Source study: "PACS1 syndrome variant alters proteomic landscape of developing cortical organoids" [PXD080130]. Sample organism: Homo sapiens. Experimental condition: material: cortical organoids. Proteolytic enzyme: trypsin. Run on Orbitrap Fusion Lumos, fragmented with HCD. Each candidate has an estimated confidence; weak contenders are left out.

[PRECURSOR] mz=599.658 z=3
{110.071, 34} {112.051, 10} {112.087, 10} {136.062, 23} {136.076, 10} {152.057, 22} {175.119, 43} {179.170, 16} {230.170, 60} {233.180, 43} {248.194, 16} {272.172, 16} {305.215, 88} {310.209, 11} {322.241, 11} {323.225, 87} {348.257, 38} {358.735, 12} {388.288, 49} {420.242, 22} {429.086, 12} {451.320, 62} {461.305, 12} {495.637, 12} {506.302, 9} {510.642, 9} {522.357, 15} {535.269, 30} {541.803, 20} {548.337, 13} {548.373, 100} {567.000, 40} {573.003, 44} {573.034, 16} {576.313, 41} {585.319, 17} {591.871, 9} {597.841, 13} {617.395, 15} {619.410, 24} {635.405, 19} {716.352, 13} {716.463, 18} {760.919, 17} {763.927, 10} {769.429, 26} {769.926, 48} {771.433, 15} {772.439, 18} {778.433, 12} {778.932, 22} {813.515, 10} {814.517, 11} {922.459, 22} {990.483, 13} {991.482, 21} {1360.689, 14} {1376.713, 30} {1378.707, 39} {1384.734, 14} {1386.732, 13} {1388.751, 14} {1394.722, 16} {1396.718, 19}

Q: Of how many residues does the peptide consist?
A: It has 7 residues.

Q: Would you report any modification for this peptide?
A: Yes, specifically a TMTpro tag on the N-terminus, a TMTpro tag on K3, phosphorylation on S5 and a TMTpro tag on K7.

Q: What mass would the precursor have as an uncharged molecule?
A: 1795.952 Da, which is the difference m/z − 1.00728 multiplied by 3.

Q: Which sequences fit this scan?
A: [+304.2071]-DDK[+304.2071]DS[+79.9663]PK[+304.2071] 0.99

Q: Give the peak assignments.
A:
451.320 → y1
548.373 → y2
420.242 → b1
535.269 → b2
541.803 → b4++
617.395 → y3-H3PO4
1360.689 → y6-NH3
576.313 → b5-H3PO4++
567.000 → p-H3PO4+++
305.215 → cleaved tag